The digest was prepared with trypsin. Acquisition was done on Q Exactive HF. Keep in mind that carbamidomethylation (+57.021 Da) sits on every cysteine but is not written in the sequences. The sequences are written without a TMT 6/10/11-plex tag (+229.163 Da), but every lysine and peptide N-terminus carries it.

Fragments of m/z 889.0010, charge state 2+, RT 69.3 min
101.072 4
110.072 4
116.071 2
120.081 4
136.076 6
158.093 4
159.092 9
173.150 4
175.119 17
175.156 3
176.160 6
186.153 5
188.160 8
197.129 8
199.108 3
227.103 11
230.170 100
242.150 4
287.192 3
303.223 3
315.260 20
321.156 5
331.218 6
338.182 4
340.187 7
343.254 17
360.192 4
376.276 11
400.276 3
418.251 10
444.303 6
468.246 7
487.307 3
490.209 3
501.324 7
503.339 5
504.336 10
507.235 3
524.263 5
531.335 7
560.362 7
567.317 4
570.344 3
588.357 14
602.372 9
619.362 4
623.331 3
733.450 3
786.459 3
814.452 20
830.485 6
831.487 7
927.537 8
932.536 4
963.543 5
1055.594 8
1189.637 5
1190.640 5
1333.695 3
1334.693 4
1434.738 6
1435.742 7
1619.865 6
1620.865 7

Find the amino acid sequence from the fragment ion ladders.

The 2+ precursor ion, m/z 889.0010, has neutral mass 1775.987 Da.

Take water plus a proton (19.018) as the start and read the y series from the C-terminus:
y1 175.119: +156.101 = R
y2 338.182: +163.063 = Y
y3 524.263: +186.081 = W
y4 623.331: +99.068 = V
y 963.543: +340.212 = a gap of unknown composition
y 1189.637: +226.094 = a gap consistent with E + P
y 1333.695: +144.058 = a gap consistent with G + S
y 1434.738: +101.043 = T
How far from the last y ion to MH+? 342.26 = L/I with the terminal +229.16

From a start of one proton (1.007), the b ions read from the N-terminal end:
b1 343.254: +342.247 = L/I with the terminal +229.16
b2 444.303: +101.049 = T
b3 501.324: +57.021 = G
b4 588.357: +87.033 = S
b6 814.452: +226.095 = a gap consistent with E + P
b7 927.537: +113.085 = L/I
b8 1055.594: +128.057 = Q

Joining the ladders at b 1055.594 and y 623.331: 99.08 = V

Sequence with mass gaps: LTGS{226.095}LQVVWYR. I and L are not distinguished.

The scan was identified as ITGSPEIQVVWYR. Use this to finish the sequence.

226.095 Da is PE, whose residues add up to 226.095.
Whole peptide: calculated 1775.977 Da, measured 1775.987.

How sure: confident
Identified fragments: 101.072 immonium Q; 136.076 immonium Y; 158.093 y1-NH3; 159.092 immonium W; 175.119 y1; 230.170 cleaved tag; 315.260 a1; 321.156 y2-NH3; 338.182 y2; 340.187 int PEI; 343.254 b1; 444.303 b2; 468.246 int PEIQ; 501.324 b3; 507.235 y3-NH3; 524.263 y3; 560.362 a4; 567.317 int PEIQV; 570.344 b4-H2O; 588.357 b4; 623.331 y4; 786.459 a6; 814.452 b6; 927.537 b7; 963.543 y7; 1055.594 b8; 1189.637 y9; 1190.640 y9 13C; 1333.695 y11; 1334.693 y11 13C; 1434.738 y12; 1435.742 y12 13C